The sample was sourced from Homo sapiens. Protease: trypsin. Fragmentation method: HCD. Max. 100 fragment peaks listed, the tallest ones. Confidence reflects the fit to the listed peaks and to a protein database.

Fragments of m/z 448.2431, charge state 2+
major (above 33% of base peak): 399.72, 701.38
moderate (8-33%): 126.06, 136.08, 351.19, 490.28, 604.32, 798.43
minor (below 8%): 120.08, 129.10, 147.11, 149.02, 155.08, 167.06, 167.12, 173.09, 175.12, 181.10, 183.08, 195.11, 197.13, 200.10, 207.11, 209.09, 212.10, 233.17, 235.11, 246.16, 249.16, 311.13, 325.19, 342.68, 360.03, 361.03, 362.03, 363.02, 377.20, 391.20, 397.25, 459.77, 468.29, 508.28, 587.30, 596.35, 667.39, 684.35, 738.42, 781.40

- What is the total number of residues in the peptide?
  8 residues in total.

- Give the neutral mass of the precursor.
  The expression (m/z − 1.00728) × 2 evaluates to 894.472 Da.

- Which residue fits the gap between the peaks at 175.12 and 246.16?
  For a gap of 71.04, the match is alanine (A), with residue mass 71.04.

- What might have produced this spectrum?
  PPPNLMAR
ID confidence: high
Other candidates: n/a

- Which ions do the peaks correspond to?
  399.72,y7²⁺
701.38,y6
798.43,y7
351.19,y6²⁺
604.32,y5
490.28,y4
195.11,b2
212.10,int PN
167.12,a2
175.12,y1
377.20,y3
325.19,int PNL
342.68,y6-NH3²⁺
587.30,y5-NH3
246.16,y2
684.35,y6-NH3
781.40,y7-NH3
391.20,y7-NH3²⁺

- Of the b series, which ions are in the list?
  b2.